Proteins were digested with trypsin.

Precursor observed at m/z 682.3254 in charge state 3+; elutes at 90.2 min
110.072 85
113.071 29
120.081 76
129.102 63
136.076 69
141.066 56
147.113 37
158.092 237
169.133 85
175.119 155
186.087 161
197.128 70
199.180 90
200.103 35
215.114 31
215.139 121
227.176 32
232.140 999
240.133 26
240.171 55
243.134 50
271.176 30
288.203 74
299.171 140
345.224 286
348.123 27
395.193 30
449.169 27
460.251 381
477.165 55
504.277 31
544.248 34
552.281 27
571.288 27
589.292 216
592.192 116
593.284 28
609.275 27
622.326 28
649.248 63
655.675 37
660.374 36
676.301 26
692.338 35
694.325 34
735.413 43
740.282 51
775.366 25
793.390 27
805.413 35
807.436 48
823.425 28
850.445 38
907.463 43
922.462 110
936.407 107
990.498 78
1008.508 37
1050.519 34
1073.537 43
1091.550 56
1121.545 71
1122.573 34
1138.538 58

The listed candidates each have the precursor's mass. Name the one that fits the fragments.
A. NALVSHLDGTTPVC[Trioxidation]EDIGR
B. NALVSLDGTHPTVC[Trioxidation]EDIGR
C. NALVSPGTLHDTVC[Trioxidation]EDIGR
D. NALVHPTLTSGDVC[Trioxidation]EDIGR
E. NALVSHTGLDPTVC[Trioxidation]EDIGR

Choose A, NALVSHLDGTTPVC[Trioxidation]EDIGR. Matched b and y ion counts: 14 for A, 9 for B, 8 for C, 8 for D and 10 for E.

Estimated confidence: highly likely, 90%
Assigned peaks: 110.072 [Imm-H]; 158.092 [a2]; 169.133 [int PV-CO]; 175.119 [y1]; 186.087 [b2]; 197.128 [int PV]; 215.114 [y2-NH3]; 232.140 [y2]; 271.176 [a3]; 299.171 [b3]; 345.224 [y3]; 348.123 [int PVC[Trioxidation]]; 449.169 [int TPVC[Trioxidation]]; 460.251 [y4]; 477.165 [int PVC[Trioxidation]E]; 571.288 [y5-H2O]; 589.292 [y5]; 592.192 [int PVC[Trioxidation]ED]; 622.326 [b6]; 735.413 [b7]; 740.282 [y6]; 850.445 [b8]; 907.463 [b9]; 936.407 [y8]; 990.498 [b10-H2O]; 1008.508 [b10]; 1091.550 [b11-H2O]